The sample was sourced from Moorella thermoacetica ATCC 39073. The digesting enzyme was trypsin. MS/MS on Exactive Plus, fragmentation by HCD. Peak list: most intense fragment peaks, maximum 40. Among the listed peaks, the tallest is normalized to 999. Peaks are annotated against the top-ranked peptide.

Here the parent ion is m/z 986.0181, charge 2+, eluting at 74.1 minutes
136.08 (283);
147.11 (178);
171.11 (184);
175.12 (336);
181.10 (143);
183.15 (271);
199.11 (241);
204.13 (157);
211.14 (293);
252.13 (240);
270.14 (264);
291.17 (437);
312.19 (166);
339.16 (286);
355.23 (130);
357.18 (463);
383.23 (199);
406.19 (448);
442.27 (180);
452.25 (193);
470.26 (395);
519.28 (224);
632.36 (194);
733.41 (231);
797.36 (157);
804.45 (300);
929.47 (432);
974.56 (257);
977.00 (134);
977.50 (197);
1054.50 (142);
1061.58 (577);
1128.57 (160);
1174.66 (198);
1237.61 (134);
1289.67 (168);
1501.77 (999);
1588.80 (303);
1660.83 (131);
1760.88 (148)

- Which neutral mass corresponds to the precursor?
  1970.022 Da, found by subtracting 1.00728 from the m/z and multiplying the difference by 2.

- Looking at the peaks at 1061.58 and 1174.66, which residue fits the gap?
  Peak-to-peak difference 113.08; matches leucine or isoleucine (L/I), residue mass 113.08.

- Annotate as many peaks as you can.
  147.11: y1, 204.13: y2, 291.17: y3, 406.19: y4, 519.28: y5, 632.36: y6, 733.41: y7, 804.45: y8, 1061.58: y11, 1174.66: y12, 1501.77: y15, 1588.80: y16, 1760.88: y18, 929.47: y19^2, 211.14: b2, 312.19: b3, 383.23: b4, 470.26: b5, 797.36: b8, 1054.50: b11, 452.25: b5-H2O, 183.15: a2, 355.23: a4, 442.27: a5, 977.00: p-H2O^2, 977.50: p-NH3^2, 171.11: int. GL, 181.10: int. PT-H2O, 199.11: int. PT, 252.13: int. PTA-H2O, 270.14: int. PTA, 357.18: int. PTAS

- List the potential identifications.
  1. IPTASPDDISGLATLIDSGK, near certain, 99%